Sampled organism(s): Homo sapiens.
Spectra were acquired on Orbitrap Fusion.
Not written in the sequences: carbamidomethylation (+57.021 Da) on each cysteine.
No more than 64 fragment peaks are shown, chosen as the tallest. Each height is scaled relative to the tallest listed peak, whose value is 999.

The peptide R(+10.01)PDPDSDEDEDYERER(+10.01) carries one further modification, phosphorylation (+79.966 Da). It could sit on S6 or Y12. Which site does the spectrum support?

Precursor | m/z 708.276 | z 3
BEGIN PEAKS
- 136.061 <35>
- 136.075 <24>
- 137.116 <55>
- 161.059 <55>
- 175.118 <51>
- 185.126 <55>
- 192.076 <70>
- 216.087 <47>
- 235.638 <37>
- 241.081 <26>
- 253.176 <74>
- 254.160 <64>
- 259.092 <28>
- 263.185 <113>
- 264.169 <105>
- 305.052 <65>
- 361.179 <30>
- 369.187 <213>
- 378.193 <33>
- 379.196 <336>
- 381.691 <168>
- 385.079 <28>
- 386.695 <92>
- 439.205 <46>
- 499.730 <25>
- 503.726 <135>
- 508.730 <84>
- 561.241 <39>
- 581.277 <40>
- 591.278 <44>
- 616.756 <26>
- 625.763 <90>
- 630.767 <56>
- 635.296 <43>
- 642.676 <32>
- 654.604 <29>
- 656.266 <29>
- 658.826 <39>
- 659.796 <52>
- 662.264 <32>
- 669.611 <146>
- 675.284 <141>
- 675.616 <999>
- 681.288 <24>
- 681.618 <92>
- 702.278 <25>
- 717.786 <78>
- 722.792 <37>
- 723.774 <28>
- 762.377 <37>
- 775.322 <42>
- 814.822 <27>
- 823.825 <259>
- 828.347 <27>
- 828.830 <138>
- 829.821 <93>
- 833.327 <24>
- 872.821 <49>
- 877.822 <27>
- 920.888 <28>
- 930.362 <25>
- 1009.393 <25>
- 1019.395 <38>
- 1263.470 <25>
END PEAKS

The peptide is R(+10.01)PDPDS(+79.97)DEDEDYERER(+10.01), with the modification on S6. ion(s): y5 2+ at 381.691, y7 2+ at 503.726 and y9 2+ at 625.763 | fits: S6 | does not fit: Y12.

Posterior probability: 99%
Fragment ions: 136.075: immonium Y, 185.126: y1, 235.638: y3 2+, 264.169: b2, 361.179: b3-H2O, 379.196: b3, 381.691: y5 2+, 439.205: y6 2+, 503.726: y7 2+, 561.241: y8 2+, 591.278: b5, 616.756: y9-H2O 2+, 625.763: y9 2+, 675.616: precursor-H3PO4 3+, 702.278: precursor-H2O 3+, 717.786: y11-H3PO4 2+, 762.377: y5, 775.322: b7-H3PO4, 823.825: y13-H3PO4 2+, 872.821: y13 2+, 1019.395: b9-H3PO4, 1263.470: b11-H3PO4